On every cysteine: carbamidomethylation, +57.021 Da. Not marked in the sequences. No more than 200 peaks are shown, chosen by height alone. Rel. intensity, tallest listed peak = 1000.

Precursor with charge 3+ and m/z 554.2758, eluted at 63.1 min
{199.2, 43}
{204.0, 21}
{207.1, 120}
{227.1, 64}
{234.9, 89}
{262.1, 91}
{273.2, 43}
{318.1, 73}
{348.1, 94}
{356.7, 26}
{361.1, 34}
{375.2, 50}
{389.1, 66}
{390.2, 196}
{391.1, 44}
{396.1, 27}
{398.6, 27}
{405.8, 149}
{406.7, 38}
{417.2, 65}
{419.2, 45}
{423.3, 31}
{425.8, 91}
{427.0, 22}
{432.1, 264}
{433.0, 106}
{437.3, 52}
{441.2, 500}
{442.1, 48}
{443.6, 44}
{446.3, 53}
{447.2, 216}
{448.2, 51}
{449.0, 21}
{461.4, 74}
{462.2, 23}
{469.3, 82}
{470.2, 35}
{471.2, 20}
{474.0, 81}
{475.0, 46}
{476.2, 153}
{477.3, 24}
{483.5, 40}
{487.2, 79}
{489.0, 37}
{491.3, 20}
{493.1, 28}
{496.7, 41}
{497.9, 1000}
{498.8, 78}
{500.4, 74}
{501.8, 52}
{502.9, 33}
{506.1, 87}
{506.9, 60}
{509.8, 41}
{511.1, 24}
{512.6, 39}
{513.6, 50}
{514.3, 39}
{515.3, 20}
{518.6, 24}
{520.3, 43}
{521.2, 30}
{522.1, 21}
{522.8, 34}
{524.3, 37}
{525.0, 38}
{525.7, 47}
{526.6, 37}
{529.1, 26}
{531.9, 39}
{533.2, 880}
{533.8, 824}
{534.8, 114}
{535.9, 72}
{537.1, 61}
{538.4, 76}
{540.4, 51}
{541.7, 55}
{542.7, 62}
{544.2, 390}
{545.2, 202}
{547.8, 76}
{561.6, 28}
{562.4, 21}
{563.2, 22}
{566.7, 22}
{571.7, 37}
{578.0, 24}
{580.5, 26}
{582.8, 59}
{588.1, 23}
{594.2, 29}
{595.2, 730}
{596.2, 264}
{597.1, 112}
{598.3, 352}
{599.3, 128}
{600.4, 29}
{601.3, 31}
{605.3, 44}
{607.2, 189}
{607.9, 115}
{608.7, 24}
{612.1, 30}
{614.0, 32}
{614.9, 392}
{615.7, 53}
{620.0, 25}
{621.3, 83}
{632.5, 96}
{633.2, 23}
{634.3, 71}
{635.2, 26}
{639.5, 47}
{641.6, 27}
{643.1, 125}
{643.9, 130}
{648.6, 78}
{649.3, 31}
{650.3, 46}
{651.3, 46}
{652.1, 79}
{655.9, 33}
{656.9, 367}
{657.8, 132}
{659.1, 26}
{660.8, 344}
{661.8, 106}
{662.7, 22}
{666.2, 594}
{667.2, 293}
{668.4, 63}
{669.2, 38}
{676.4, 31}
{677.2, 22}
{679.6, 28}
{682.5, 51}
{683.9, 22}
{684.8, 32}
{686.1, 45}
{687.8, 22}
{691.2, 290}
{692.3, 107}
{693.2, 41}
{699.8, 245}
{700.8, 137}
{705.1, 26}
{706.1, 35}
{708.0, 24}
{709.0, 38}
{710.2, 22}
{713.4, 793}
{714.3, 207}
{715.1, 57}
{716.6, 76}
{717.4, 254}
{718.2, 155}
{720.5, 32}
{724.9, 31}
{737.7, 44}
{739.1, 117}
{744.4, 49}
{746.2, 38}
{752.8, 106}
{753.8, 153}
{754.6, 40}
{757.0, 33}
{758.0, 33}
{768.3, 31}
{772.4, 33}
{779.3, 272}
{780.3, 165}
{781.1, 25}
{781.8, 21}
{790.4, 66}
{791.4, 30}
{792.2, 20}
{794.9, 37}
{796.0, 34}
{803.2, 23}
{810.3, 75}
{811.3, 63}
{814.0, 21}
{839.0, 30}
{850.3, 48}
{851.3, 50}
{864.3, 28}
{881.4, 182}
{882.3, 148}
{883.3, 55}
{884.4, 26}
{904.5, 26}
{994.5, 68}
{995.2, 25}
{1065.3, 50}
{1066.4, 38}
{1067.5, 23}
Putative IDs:
  HPYPTALTVNASM[Oxidation]SR (moderate, 80%)
Interpreted peaks: 262.1 is y2 +SR, 994.5 is y9, 497.9 is y9++, 533.2 is y10++ +A, 632.5 is y12++ +PT, 234.9 is b2 +HP, 691.2 is b13-H2O++, 207.1 is a2, 441.2 is y8++ or b8++, 881.4 is y8 or b8

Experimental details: The peptides result from digestion with trypsin. Fragmentation by CID. Fragments were measured at unit resolution, so match them within 0.5 m/z.